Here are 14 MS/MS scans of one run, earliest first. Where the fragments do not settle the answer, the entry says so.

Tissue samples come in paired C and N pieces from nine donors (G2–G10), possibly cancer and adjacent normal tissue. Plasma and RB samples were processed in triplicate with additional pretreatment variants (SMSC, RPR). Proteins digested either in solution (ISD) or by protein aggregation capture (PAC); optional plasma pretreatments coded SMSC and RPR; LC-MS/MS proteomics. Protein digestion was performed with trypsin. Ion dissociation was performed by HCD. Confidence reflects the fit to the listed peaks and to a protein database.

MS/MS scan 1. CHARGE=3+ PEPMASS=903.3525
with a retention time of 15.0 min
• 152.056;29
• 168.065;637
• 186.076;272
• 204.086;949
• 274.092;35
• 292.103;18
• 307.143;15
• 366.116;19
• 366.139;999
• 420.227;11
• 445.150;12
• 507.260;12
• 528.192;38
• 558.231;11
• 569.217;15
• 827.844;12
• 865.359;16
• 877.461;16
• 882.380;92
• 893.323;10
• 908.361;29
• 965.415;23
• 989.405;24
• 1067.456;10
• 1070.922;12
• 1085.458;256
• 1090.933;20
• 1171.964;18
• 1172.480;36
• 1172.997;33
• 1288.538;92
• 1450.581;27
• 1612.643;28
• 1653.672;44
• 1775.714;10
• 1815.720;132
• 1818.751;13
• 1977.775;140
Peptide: C(cam)NTSLC(cam)K plus an N-glycan near 1826 Da; its composition is open (90%)
Annotation:
HexNAc-2H2O	168.065
HexNAc-H2O	186.076
HexNAc	204.086
y2	307.143
HexHexNAc	366.139
y3	420.227
b4-H2O	445.150
y4	507.260
Hex2HexNAc	528.192
b5-H2O	558.231
Y0	882.380
Y1	1085.458
Y2	1288.538
Y3	1450.581
Y4	1612.643

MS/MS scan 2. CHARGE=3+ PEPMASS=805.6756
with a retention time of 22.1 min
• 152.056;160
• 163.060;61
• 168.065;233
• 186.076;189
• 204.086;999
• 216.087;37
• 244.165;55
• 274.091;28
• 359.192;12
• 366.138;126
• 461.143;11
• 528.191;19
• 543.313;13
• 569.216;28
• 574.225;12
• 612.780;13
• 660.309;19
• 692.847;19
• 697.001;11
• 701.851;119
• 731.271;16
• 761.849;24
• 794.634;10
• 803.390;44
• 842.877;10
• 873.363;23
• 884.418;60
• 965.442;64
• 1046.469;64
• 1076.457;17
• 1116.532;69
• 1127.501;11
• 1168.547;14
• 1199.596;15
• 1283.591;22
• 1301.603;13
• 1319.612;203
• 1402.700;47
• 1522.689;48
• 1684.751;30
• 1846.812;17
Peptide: N(HexNAc4Hex3)EC(cam)GILADPK (90%)
Formula: C96H159N17O52S | Bonds covered: 4 of 9
Annotation:
HexNAc-2H2O	168.065
HexNAc-H2O	186.076
HexNAc	204.086
y2	244.165
y3	359.192
HexHexNAc	366.138
b4	461.143
Hex2HexNAc	528.191
y5	543.313
b5	574.225
Y1++	660.309
Y2++	761.849
Y3++	842.877
Y0	1116.532
Y1	1319.612
Y2	1522.689
Y3	1684.751
Y4	1846.812

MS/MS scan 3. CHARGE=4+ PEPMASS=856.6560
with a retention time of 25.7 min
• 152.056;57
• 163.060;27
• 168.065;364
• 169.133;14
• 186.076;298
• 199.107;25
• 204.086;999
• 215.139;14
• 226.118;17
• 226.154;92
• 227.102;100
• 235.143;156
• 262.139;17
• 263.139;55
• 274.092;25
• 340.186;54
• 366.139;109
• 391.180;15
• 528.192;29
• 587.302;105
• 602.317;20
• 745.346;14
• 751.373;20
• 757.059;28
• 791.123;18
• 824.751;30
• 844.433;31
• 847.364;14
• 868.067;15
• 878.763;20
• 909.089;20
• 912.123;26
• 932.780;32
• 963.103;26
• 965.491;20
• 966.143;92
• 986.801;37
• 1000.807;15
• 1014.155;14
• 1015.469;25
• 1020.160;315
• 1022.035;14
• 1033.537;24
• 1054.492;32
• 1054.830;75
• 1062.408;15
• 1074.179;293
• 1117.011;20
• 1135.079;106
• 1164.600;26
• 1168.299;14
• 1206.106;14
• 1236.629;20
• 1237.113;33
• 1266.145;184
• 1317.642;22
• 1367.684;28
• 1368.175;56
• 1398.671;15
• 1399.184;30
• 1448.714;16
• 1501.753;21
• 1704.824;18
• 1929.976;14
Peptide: VYPELPKPSISSN(HexNAc3Hex3)NSKPVEDK (90%)
Formula: C145H235N29O65 | Bonds covered: 6 of 20
Annotation:
HexNAc-2H2O	168.065
HexNAc-H2O	186.076
internal PE-CO	199.107
HexNAc	204.086
internal PK	226.154
internal PE	227.102
a2	235.143
y2	262.139
b2	263.139
internal PEL	340.186
HexHexNAc	366.139
y3	391.180
Hex2HexNAc	528.192
y5	587.302
b5	602.317
y14++	751.373
Y1+++	844.433
Y2+++	912.123
Y3+++	966.143
Y4+++	1020.160
y19++	1033.537
Y5+++	1074.179
Y0++	1164.600
Y1++	1266.145
Y2++	1367.684
Y2++ iso1	1368.175
Y3++	1448.714
y14	1501.753

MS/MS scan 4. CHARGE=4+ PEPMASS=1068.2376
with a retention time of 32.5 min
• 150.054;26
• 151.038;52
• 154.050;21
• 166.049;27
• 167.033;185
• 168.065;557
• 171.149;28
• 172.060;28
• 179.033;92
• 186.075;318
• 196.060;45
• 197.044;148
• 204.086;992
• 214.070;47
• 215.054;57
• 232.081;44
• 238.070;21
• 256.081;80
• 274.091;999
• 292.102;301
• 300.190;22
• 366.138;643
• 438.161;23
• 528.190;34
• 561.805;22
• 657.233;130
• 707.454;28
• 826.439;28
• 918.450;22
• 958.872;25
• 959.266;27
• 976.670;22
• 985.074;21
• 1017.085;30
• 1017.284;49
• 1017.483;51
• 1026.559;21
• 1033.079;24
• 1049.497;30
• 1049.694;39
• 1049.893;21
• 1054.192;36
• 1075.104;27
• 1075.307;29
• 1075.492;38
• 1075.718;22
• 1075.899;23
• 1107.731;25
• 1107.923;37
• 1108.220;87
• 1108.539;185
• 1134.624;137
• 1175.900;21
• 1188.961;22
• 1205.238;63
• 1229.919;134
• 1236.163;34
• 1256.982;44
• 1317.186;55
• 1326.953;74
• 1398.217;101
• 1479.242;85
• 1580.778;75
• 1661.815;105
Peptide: no confident match

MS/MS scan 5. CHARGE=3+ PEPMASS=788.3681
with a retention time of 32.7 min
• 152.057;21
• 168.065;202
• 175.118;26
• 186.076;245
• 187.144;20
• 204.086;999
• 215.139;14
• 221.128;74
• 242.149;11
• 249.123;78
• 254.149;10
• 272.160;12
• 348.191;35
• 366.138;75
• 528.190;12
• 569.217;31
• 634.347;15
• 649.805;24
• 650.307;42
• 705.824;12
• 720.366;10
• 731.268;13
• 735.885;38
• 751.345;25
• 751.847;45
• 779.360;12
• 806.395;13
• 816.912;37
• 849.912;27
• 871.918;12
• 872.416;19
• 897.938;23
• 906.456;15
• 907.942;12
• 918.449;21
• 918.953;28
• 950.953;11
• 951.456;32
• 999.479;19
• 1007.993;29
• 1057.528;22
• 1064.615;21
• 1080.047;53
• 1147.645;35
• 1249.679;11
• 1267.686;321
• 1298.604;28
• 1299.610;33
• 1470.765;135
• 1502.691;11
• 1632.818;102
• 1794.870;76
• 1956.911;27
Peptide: TLTLFN(HexNAc4Hex3)VTR (90%)
Formula: C98H163N17O49 | Bonds covered: 2 of 8
Annotation:
HexNAc-2H2O	168.065
y1	175.118
HexNAc-H2O	186.076
a2	187.144
HexNAc	204.086
b2	215.139
HexHexNAc	366.138
Hex2HexNAc	528.190
Y1++	634.347
Y2++	735.885
Y3++	816.912
Y4++	897.938
Y0	1064.615
Y1	1267.686
Y2	1470.765
Y3	1632.818
Y4	1794.870
Y5	1956.911

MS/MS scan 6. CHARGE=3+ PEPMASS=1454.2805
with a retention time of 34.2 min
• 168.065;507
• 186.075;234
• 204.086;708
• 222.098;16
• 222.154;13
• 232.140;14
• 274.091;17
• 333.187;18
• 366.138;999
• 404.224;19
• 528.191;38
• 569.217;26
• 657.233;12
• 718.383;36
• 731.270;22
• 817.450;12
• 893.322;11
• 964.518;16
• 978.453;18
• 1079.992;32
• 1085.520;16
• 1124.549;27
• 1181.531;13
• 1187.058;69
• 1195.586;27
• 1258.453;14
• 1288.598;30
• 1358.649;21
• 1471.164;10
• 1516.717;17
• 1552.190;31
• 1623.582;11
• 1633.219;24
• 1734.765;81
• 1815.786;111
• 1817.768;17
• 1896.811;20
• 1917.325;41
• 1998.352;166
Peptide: ITPNNN(HexNAc6Hex6)GTYAC(cam)FVSNLATGR (90%)
Formula: C176H282N34O91S | Bonds covered: 11 of 19
Annotation:
HexNAc-2H2O	168.065
HexNAc-H2O	186.075
HexNAc	204.086
y2	232.140
y3	333.187
HexHexNAc	366.138
y4	404.224
Hex2HexNAc	528.191
y7	718.383
y8	817.450
y9	964.518
y18++	978.453
Y0++	1085.520
y10	1124.549
Y1++	1187.058
y11	1195.586
Y2++	1288.598
y12	1358.649
y14	1516.717

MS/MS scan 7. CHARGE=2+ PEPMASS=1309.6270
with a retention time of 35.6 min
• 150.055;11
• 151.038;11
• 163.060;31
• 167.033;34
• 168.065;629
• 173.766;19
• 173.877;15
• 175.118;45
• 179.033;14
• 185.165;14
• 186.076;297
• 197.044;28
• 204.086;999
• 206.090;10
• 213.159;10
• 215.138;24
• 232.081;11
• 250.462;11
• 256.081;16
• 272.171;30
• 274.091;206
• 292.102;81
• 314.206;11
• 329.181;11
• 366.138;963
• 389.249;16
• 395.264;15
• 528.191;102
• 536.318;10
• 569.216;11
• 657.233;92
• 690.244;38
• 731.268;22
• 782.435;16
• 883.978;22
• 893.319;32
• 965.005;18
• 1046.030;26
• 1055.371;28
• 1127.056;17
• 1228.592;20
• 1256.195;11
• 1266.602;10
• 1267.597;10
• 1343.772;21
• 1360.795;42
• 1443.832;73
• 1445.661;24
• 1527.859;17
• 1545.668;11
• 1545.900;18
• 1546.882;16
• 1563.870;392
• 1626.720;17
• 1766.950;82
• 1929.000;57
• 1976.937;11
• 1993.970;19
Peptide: VITVQVANFTLR plus an N-glycan near 1257 Da; its composition is open (90%)
Annotation:
HexNAc-2H2O	168.065
y1	175.118
a2	185.165
HexNAc-H2O	186.076
HexNAc	204.086
b2	213.159
internal IT	215.138
b3	314.206
internal TVQ	329.181
HexHexNAc	366.138
y3	389.249
b4-H2O	395.264
Hex2HexNAc	528.191
y4	536.318
Y1++	782.435
Y2++	883.978
Y3++	965.005
Y4++	1046.030
Y5++	1127.056
Y0	1360.795
Y1	1563.870
Y2	1766.950
Y3	1929.000

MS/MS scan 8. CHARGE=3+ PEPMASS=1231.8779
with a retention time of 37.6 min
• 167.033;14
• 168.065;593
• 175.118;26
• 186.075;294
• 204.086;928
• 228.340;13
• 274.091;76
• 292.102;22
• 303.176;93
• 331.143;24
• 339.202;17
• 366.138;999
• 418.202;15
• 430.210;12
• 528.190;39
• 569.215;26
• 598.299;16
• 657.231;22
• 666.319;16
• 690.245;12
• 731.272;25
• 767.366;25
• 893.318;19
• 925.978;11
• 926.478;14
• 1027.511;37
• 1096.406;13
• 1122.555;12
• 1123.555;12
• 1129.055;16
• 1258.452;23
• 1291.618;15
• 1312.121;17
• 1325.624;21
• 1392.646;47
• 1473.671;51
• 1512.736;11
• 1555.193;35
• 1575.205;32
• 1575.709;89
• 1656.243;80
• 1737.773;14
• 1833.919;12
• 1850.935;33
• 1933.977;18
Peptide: GLC(cam)VLSVGANLTTFDGAR carrying about 1841 Da of N-glycan of unsettled composition, taking the precursor as the M+2 isotope peak (90%)
Annotation:
HexNAc-2H2O	168.065
y1	175.118
HexNAc-H2O	186.075
HexNAc	204.086
NeuAc-H2O	274.091
NeuAc	292.102
y3	303.176
b3	331.143
HexHexNAc	366.138
y4	418.202
b4	430.210
Hex2HexNAc	528.190
HexHexNAcNeuAc	657.231
y6	666.319
y7	767.366
Y0++	925.978
Y0++ iso1	926.478
Y1++	1027.511
y11	1122.555
y11 iso1	1123.555
Y2++	1129.055
y13-NH3	1291.618
Y0	1850.935

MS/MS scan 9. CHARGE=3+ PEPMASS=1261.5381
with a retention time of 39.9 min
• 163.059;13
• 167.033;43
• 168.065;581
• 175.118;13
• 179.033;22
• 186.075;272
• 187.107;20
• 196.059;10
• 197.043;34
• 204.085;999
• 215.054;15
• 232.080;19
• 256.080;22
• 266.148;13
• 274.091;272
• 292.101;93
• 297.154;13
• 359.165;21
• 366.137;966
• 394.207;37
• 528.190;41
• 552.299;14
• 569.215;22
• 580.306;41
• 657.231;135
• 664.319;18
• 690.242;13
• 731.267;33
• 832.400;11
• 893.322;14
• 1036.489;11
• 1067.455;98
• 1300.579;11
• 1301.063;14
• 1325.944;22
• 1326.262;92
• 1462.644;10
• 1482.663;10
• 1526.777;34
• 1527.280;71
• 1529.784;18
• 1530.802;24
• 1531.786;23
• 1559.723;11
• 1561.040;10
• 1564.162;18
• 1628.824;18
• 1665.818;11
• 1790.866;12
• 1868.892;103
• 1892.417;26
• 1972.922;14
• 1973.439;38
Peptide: none found

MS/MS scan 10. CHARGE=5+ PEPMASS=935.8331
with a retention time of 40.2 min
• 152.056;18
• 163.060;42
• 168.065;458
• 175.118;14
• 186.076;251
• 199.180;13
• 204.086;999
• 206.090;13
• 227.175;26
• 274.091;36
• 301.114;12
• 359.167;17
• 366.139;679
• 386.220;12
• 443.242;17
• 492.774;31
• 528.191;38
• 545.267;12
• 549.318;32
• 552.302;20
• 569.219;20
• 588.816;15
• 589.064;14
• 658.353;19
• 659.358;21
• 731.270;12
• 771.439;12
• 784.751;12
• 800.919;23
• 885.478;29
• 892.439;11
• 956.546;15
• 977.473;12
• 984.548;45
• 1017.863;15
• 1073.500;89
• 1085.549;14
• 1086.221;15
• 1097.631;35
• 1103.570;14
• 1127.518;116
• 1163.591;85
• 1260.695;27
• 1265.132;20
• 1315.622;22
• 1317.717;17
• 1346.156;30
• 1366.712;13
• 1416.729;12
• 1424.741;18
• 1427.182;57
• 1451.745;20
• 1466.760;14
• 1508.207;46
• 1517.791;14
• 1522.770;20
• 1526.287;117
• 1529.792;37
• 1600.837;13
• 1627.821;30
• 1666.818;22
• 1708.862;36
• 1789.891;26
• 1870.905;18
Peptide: RSDSVILNVLYGPDAPTISPLN(HexNAc5Hex5)TSYR as its M+1 isotope (90%)
Formula: C196H317N39O91 | Bonds covered: 12 of 25
Annotation:
HexNAc-2H2O	168.065
y1	175.118
HexNAc-H2O	186.076
internal IL-CO	199.180
HexNAc	204.086
internal IL	227.175
b3	359.167
HexHexNAc	366.139
b7++	386.220
b8++	443.242
b9++	492.774
Hex2HexNAc	528.191
b5	545.267
b10++	549.318
b6	658.353
b12++	659.358
b7	771.439
b15++	800.919
b8	885.478
a9	956.546
b9	984.548
Y1+++	1017.863
Y2+++	1085.549
b10	1097.631
b11	1260.695
b12	1317.717
Y0++	1424.741
Y1++	1526.287
b14	1529.792
b15	1600.837
Y2++	1627.821
Y3++	1708.862
Y4++	1789.891
Y5++	1870.905

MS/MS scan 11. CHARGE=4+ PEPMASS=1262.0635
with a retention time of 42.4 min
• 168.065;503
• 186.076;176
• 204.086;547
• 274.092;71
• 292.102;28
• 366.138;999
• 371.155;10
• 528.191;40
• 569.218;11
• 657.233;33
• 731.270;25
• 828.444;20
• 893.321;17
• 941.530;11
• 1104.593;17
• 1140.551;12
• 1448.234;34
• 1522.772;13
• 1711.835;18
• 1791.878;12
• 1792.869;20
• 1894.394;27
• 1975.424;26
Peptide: not identified

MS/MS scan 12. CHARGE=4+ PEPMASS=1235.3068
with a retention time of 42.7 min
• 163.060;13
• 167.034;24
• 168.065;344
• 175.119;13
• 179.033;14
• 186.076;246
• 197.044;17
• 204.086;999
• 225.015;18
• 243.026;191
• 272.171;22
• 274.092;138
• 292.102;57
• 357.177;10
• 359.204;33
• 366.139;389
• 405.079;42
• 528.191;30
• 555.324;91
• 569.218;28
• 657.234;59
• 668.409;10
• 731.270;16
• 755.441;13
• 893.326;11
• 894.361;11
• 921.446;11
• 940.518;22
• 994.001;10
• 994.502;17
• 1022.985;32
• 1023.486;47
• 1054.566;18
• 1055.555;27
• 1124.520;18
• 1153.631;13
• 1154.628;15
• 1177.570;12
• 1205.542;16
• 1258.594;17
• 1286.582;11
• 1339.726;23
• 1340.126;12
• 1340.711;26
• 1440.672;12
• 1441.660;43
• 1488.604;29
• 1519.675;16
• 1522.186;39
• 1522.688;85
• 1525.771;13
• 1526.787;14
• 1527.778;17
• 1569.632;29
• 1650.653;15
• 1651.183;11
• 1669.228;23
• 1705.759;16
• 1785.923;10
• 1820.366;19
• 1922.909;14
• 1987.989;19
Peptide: unknown

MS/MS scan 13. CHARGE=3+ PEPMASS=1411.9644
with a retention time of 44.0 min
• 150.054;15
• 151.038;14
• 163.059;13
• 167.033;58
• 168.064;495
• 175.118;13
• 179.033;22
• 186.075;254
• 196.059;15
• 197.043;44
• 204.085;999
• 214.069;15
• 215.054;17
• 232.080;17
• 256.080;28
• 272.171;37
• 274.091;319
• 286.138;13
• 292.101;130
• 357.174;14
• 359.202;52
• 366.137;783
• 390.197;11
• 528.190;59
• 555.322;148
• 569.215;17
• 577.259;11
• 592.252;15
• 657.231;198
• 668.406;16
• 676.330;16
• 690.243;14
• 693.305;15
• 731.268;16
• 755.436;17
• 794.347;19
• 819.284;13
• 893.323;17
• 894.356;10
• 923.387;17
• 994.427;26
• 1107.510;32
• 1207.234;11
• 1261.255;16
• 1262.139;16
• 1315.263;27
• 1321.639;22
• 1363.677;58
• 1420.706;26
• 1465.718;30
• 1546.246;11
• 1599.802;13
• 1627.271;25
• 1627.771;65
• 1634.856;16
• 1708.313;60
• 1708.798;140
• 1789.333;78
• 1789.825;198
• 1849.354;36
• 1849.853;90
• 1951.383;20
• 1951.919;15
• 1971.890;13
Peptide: ADDKFVN(HexNAc3Hex5NeuAc1)VTIVTILAETTSDNEK (90%)
Formula: C174H285N31O89 | Bonds covered: 12 of 22
Annotation:
HexNAc-2H2O	168.064
HexNAc-H2O	186.075
HexNAc	204.085
NeuAc-H2O	274.091
NeuAc	292.101
HexHexNAc	366.137
y3	390.197
Hex2HexNAc	528.190
b5	577.259
y5	592.252
HexHexNAcNeuAc	657.231
b6	676.330
y6	693.305
y7	794.347
y8	923.387
y9	994.427
y10	1107.510
Y0++	1262.139
y12	1321.639
Y1++	1363.677
y13	1420.706
Y3++	1546.246
Y4++	1627.271
Y4++ iso1	1627.771
y15	1634.856

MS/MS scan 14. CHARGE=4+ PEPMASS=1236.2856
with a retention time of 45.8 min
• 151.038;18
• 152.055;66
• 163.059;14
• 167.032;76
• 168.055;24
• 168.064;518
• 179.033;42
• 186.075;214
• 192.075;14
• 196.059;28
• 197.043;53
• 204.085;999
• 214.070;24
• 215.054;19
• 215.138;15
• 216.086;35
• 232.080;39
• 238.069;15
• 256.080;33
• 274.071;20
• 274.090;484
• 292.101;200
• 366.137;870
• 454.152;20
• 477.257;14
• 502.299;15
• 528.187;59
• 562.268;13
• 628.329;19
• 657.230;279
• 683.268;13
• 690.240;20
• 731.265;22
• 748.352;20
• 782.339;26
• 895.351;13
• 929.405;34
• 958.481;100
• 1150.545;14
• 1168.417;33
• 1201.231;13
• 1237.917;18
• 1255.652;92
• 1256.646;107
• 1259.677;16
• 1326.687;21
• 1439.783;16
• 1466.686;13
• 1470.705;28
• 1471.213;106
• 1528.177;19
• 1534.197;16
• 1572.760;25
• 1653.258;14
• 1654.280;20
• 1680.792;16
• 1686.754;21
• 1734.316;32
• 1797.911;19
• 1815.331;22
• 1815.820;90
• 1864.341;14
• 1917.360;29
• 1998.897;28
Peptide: NPNNDQVFPN(HexNAc4Hex5NeuAc2)GTLAPSIPIWGGSWR (90%)
Formula: C208H317N41O97 | Bonds covered: 9 of 24
Annotation:
HexNAc-2H2O	168.064
HexNAc-H2O	186.075
HexNAc	204.085
internal TL	215.138
NeuAc-H2O	274.090
NeuAc	292.101
HexHexNAc	366.137
Hex2HexNAc	528.187
y5	562.268
y11++	628.329
HexHexNAcNeuAc	657.230
b6	683.268
y6	748.352
b7	782.339
b8	929.405
y8	958.481
y11	1255.652
y11 iso1	1256.646
y12	1326.687
y13	1439.783
Y1++	1470.705
Y3++	1653.258
Y4++	1734.316
Y5++	1815.331
Y5++ iso1	1815.820